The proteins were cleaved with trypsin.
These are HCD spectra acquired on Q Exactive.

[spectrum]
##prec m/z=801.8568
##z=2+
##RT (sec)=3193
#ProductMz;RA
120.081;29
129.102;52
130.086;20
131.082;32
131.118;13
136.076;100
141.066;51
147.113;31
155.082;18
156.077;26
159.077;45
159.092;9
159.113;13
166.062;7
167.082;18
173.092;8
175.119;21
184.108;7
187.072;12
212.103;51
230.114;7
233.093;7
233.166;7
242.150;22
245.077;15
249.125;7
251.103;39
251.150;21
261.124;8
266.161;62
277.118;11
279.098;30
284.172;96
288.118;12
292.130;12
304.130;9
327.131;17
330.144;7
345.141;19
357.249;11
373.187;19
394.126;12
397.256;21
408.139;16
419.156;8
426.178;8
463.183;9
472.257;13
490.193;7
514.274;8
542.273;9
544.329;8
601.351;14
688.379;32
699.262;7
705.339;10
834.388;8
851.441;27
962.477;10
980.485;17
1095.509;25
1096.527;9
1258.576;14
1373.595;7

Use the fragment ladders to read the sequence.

For the precursor at m/z 801.8568 in charge state 2+, the neutral mass is 1601.699 Da.

y series read C-terminus first; origin at water plus a proton (19.018):
y1 147.113: +128.095 = K
y2 284.172: +137.059 = H
y3 397.256: +113.084 = L/I
y4 544.329: +147.073 = F
y5 601.351: +57.022 = G
y6 688.379: +87.028 = S
y7 851.441: +163.062 = Y
y8 980.485: +129.044 = E
y9 1095.509: +115.024 = D
y10 1258.576: +163.067 = Y
y11 1373.595: +115.019 = D
From the last y ion to the whole peptide (MH+): 229.11 = possibly Q + T (order not shown)

b ladder (N-terminus first), start = proton (1.007):
b2 159.077: +158.070 = possibly A + S, or G + T (order not shown)
b3 230.114: +71.037 = A
b4 345.141: +115.027 = D

The steps fix {158.070}ADYDEYSGFLHK, where a mass stands for residues that they leave open. Each L may be isoleucine.

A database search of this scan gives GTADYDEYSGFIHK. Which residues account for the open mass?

GT accounts for the 158.070 gap (calc. 158.069).
The peptide's calculated mass is 1601.700 Da.

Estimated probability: 0.99
Peak assignments: 147.113 y1, 284.172 y2, 397.256 y3, 544.329 y4, 601.351 y5, 688.379 y6, 851.441 y7, 980.485 y8, 1095.509 y9, 1258.576 y10, 1373.595 y11, 159.077 b2, 230.114 b3, 345.141 b4, 129.102 y1-18, 130.086 y1-17, 266.161 y2-18, 962.477 y8-18, 141.066 b2-18, 212.103 b3-18, 327.131 b4-18, 490.193 b5-18, 131.082 a2, 155.082 TA-18 internal, 173.092 TA internal, 187.072 AD internal, 233.093 YS-18 internal, 245.077 DE internal, 251.103 YS internal, 251.150 IH internal, 279.098 DY internal, 288.118 TAD internal, 292.130 SGF internal, 394.126 DYD internal, 408.139 YDE internal, 120.081 F immonium, 136.076 Y immonium